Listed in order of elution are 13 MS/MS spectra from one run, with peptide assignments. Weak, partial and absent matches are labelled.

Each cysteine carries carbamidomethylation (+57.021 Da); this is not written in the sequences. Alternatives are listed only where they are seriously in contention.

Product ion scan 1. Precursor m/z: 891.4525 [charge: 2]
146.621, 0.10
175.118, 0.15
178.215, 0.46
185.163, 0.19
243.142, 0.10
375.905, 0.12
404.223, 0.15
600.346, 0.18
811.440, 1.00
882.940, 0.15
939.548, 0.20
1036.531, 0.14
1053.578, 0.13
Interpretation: VLEEEENKPNPVTQR
Match confidence: strong, 90%
Annotation: 811.440 = y7; 939.548 = y8; 185.163 = a2; 600.346 = y5; 882.940 = parent-NH3(2+); 404.223 = y3; 175.118 = y1; 1053.578 = y9; 243.142 = int(NK)

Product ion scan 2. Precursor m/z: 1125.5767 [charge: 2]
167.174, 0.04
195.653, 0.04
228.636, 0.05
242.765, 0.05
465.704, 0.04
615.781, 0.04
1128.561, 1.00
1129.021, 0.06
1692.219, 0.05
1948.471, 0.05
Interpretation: EGNTQIKEDLSDLTFLEVAK
Match confidence: weak, 60%
Annotation: 1128.561 = b10

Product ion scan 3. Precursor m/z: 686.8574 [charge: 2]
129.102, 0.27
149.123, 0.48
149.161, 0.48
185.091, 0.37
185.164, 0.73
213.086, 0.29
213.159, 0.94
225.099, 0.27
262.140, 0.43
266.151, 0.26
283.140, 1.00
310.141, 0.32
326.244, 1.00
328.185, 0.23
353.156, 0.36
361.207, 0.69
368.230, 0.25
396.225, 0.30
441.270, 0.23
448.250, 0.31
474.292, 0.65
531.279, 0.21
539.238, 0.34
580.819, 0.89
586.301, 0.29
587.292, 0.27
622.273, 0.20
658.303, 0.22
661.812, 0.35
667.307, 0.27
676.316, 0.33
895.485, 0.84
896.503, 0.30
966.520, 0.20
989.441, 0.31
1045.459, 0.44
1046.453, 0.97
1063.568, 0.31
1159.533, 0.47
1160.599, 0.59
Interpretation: DPPPAPPVAPASEK
Match confidence: strong, 90%
Annotation: 580.819 = y12(2+); 895.485 = y9; 185.091 = a2; 310.141 = b3; 1063.568 = y11; 448.250 = y9(2+); 213.086 = b2; 129.102 = y1-H2O; 266.151 = int(PPA); 531.279 = y5; 966.520 = y10

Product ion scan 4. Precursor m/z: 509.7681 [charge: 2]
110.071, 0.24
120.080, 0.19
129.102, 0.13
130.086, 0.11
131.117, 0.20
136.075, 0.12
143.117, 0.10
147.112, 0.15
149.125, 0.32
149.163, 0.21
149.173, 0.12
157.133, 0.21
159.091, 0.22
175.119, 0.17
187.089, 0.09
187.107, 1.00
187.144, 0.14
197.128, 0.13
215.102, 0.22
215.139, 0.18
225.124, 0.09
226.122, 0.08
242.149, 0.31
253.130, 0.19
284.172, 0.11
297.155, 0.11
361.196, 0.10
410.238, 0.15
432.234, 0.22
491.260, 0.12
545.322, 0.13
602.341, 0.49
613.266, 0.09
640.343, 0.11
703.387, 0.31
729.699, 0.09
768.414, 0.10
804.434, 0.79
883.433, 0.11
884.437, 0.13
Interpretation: DVTTGIAWR
Match confidence: very strong, 99%
Annotation: 187.107 = a2; 804.434 = y7; 602.341 = y5; 703.387 = y6; 242.149 = int(GIA); 215.102 = b2; 432.234 = y3; 159.091 = immonium W; 175.119 = y1; 545.322 = y4; 361.196 = y2

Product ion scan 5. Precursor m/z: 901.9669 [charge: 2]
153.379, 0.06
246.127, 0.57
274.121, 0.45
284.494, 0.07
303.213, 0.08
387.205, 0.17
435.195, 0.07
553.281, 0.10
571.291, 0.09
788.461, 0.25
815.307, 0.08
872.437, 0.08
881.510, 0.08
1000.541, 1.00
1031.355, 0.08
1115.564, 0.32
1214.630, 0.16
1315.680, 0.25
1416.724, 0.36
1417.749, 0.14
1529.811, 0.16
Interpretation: CILTTVDPDTGVIDRK
Match confidence: very strong, 99%
Annotation: 1000.541 = y9; 246.127 = a2; 274.121 = b2; 1416.724 = y13; 1115.564 = y10; 788.461 = y7; 1315.680 = y12; 387.205 = b3; 1214.630 = y11; 1529.811 = y14; 571.291 = b5-H2O; 303.213 = y2

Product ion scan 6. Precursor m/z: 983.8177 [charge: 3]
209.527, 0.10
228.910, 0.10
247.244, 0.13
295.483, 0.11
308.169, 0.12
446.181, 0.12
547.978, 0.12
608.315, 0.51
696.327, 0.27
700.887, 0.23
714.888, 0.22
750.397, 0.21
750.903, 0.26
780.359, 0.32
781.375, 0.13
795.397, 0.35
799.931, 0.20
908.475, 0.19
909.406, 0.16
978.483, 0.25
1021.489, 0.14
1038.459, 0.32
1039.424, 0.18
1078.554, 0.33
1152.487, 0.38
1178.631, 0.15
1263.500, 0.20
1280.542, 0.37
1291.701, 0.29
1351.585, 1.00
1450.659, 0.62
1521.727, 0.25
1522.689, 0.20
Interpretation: LSGTEAHVLGLVNHAVAQNEEGDAAYQR
Match confidence: strong, 90%
Annotation: 1351.585 = y12; 1450.659 = y13; 608.315 = y5; 1152.487 = y10; 1280.542 = y11; 795.397 = b8; 780.359 = y7; 1038.459 = y9; 1291.701 = b13; 696.327 = b7; 750.903 = b15(2+) 13C; 714.888 = b14(2+); 750.397 = b15(2+); 1263.500 = y11-NH3; 799.931 = b16(2+); 908.475 = b9; 909.406 = y8; 1021.489 = y19(2+); 308.169 = int(AHV)

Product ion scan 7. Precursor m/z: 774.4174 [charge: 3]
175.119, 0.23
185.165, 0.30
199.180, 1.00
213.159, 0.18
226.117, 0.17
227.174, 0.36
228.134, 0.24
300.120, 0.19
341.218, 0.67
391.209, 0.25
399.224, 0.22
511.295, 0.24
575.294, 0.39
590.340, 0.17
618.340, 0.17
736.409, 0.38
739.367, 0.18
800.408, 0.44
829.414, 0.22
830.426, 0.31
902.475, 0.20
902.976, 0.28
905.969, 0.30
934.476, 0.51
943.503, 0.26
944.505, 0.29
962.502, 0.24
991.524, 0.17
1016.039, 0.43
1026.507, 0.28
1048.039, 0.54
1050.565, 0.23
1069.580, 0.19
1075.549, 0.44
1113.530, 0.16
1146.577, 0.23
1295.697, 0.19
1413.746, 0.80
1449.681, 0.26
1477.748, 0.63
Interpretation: IINLGPVHPGPLSPEPQPM(+15.99)GVR
Match confidence: strong, 90%
Annotation: 199.180 = a2; 1413.746 = y14-CH4SO; 341.218 = b3; 1477.748 = y14; 1048.039 = y20(2+); 934.476 = y18(2+); 800.408 = y7; 1016.039 = y20-CH4SO(2+); 575.294 = y5; 736.409 = y7-CH4SO; 227.174 = b2; 905.969 = y17(2+); 902.976 = y18-CH4SO(2+) 13C; 1026.507 = y9; 391.209 = int(GPVH); 228.134 = int(IN); 511.295 = y5-CH4SO; 962.502 = y9-CH4SO; 175.119 = y1; 902.475 = y18-CH4SO(2+); 739.367 = y14(2+); 226.117 = int(PQ); 1113.530 = y10

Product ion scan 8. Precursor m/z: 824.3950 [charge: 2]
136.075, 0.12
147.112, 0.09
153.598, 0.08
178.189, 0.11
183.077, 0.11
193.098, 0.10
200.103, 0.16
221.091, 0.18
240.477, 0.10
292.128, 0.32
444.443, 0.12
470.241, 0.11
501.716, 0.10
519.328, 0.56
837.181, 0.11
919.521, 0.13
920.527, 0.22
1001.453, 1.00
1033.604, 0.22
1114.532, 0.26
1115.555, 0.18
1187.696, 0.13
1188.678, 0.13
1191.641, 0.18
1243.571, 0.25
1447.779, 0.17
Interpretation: GYAIELPEDIEENR
Match confidence: strong, 90%
Annotation: 1001.453 = y8; 292.128 = b3; 1114.532 = y9; 1243.571 = y10; 221.091 = b2; 136.075 = immonium Y; 193.098 = a2

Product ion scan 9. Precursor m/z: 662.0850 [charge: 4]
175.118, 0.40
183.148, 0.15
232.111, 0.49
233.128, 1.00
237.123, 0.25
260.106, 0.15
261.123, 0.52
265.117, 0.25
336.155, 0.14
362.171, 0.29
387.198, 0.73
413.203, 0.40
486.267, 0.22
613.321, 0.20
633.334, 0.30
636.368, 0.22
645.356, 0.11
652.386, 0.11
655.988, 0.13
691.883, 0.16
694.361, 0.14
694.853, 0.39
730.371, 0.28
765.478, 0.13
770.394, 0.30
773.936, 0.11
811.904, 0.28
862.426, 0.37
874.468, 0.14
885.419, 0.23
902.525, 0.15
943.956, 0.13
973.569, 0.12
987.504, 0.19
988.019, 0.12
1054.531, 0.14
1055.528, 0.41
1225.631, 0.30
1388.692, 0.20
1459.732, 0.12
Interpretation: CVPLSDPESNFQGLQAHLLQHVR
Match confidence: strong, 90%
Annotation: 232.111 = a2; 413.203 = int(PLSD); 175.118 = y1; 636.368 = y11(2+); 987.504 = y17(2+); 691.883 = y12-NH3(2+); 902.525 = y7; 260.106 = b2; 874.468 = y15(2+); 765.478 = y6; 973.569 = y8; 652.386 = y5; 773.936 = y13(2+)

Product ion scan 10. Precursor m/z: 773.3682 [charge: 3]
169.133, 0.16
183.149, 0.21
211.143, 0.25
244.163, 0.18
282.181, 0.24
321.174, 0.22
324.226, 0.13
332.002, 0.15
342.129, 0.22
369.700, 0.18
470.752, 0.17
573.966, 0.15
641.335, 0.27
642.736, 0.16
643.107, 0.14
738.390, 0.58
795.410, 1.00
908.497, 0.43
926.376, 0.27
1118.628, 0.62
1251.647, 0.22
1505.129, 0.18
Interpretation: (+42.01)-MTPEDPEETQPLLGPPGGSAPR
Match confidence: weak, 60%
Annotation: 795.410 = y9; 1118.628 = y12; 738.390 = y8; 908.497 = y10; 641.335 = y7; 211.143 = int(PL); 342.129 = int(PED); 321.174 = y7(2+); 183.149 = int(PL-CO); 369.700 = y8(2+); 324.226 = int(PLL)

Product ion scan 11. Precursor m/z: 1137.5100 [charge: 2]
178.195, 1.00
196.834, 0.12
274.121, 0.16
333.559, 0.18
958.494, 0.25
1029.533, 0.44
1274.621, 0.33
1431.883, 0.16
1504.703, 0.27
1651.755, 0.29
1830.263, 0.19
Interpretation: LCYDAFTENMAGENQLLER
Match confidence: strong, 90%
Annotation: 1029.533 = y9; 1274.621 = y11; 1504.703 = y13; 958.494 = y8; 274.121 = b2

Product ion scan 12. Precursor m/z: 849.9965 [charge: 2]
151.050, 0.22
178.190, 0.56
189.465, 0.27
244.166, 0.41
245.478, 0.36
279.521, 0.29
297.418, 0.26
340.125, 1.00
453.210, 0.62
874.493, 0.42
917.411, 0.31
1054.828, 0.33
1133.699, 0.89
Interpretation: (-17.03)-QNGGLIPVHSLNLLLK
Match confidence: weak, 60%
Annotation: 340.125 = b4; 1133.699 = y10; 453.210 = b5

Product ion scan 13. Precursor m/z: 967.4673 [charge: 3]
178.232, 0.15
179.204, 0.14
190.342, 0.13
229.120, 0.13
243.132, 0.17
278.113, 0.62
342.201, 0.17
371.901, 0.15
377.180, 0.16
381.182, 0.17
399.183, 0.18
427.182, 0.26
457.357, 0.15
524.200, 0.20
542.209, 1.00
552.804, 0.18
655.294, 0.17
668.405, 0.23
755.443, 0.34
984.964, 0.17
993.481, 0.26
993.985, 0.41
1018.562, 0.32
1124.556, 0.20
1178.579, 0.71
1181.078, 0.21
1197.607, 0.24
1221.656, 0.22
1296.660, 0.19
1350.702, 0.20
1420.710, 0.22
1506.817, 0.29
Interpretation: (-17.03)-QDSIDLFLGNYSVDELESHSPLSVPR
Match confidence: strong, 90%
Annotation: 542.209 = b5; 993.985 = y18(2+) 13C; 755.443 = y7; 993.481 = y18(2+); 427.182 = b4; 668.405 = y6; 1221.656 = y11; 524.200 = b5-H2O; 1350.702 = y12; 655.294 = b6; 342.201 = int(IDL); 984.964 = y18-NH3(2+)

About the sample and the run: The sample is from Homo sapiens. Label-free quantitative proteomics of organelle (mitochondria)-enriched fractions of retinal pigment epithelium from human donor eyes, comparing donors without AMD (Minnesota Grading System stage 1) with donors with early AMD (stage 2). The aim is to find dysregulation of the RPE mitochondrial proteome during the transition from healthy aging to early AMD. Recorded for this sample: material: retinal pigment epithelium, organelle-enriched fraction; clinical group: early AMD (Minnesota Grading System stage 2). The enzyme used for digestion was trypsin. The peptides were measured on Orbitrap Fusion Lumos.